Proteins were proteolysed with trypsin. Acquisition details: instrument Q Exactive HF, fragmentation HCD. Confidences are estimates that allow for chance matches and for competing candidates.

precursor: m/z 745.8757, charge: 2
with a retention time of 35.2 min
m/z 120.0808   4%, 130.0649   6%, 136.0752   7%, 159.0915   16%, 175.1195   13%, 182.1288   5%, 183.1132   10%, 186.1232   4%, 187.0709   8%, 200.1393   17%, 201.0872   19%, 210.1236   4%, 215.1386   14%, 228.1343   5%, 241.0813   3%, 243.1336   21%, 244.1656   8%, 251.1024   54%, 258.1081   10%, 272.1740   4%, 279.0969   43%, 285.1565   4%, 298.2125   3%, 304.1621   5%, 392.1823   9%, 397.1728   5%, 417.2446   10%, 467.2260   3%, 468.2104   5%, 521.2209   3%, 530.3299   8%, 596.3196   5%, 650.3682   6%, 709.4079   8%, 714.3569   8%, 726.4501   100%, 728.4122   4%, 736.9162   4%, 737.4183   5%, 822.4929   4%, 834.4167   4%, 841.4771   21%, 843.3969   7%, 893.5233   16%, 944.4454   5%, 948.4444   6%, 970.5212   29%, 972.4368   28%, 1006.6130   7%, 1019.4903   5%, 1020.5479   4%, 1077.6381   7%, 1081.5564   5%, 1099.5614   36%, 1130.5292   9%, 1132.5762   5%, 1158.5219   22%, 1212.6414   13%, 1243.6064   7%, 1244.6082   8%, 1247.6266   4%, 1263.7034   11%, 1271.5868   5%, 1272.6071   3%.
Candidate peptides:
* DYLEEDPVIIER - very strong
Modified residues: none
Formula: C66H103N15O24
Precursor mass error: +4.6 ppm
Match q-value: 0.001
Precursor neutral mass: 1489.737 Da
Peaks accounted for: 175.12 y(1) +R, 304.16 y(2) +E, 417.24 y(3) +I, 530.33 y(4) +I, 726.45 y(6) +PV, 841.48 y(7) +D, 970.52 y(8) +E, 1099.56 y(9) +E, 1212.64 y(10) +L, 279.10 b(2) +DY, 392.18 b(3) +L, 521.22 b(4) +E, 1081.56 y(9)-H2O, 251.10 a(2), 215.14 int LE-CO, 243.13 int LE, 136.08 imm. Y